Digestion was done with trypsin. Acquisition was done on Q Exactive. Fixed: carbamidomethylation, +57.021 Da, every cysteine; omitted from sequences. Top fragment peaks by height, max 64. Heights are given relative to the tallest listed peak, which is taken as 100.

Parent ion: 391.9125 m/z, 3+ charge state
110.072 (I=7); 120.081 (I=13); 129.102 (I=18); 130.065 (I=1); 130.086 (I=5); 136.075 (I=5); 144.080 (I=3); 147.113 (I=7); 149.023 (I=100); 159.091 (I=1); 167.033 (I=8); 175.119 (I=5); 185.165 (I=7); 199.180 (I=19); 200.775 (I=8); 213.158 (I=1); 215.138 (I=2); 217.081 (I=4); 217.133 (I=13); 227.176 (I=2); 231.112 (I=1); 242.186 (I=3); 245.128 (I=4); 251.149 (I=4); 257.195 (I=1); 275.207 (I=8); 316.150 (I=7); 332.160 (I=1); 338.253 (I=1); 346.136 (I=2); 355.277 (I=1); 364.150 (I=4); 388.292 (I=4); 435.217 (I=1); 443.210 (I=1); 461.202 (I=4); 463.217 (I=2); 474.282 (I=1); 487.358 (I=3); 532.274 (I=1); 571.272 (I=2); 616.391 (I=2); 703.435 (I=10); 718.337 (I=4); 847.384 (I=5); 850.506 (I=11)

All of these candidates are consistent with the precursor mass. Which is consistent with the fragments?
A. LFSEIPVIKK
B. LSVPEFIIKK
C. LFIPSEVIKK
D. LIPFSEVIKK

LIPFSEVIKK, choice D. A count of matched b and y ions gives 4 for A, 3 for B, 6 for C and 8 for D.

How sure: 99%
Fragment matches:
- 199.18: a2
- 129.10: y1-H2O
- 120.08: imm(F)
- 850.51: y7
- 703.44: y6
- 275.21: y2
- 316.15: int(SEV)
- 147.11: y1
- 130.09: y1-NH3
- 461.20: int(PFSE)
- 388.29: y3
- 364.15: int(FSE)
- 487.36: y4
- 227.18: b2
- 463.22: int(FSEV)
- 332.16: int(PFS)
- 257.20: y2-H2O
- 474.28: y8 2+